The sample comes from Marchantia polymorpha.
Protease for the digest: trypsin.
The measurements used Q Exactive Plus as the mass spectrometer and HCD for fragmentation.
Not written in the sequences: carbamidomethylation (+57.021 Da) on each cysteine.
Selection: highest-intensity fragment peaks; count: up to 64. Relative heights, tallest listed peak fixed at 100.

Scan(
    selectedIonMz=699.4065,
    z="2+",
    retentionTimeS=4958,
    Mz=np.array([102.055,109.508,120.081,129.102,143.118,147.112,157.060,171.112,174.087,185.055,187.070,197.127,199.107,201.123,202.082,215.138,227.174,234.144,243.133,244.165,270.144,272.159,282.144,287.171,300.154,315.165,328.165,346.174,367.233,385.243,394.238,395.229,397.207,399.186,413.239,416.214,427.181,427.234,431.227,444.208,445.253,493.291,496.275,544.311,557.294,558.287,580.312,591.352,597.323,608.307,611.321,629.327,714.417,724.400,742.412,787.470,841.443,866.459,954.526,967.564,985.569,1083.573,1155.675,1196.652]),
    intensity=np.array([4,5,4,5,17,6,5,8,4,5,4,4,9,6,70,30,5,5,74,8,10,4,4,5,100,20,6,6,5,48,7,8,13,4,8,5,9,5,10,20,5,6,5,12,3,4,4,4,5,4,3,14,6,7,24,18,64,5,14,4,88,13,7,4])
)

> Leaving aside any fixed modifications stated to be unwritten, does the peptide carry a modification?
Nope.

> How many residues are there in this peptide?
Residue count: 13.

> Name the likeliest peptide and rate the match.
1. LEGIPTPVYALPK: 99%

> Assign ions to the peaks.
Imm-E = 102.055, y1-H2O = 129.102, int. GI-CO = 143.118, y1 = 147.112, int. GI = 171.112, int. EG = 187.070, int. PV = 197.127, int. PT = 199.107, a2 = 215.138, b2 = 243.133, y2 = 244.165, a3 = 272.159, b3-H2O = 282.144, b3 = 300.154, a4 = 385.243, y7(2+) = 394.238, b4-H2O = 395.229, int. EGIP = 397.207, b4 = 413.239, int. PVYA = 431.227, y9(2+) = 493.291, int. PVYAL = 544.311, int. PTPVY = 558.287, y5 = 591.352, int. PTPVYA = 629.327, y7 = 787.470, y9-H2O = 967.564, y9 = 985.569, y11 = 1155.675

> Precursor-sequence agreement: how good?
Since the calculated m/z is 699.4056, the error works out to +1.3 ppm.

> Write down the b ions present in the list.
b2, b3 and b4.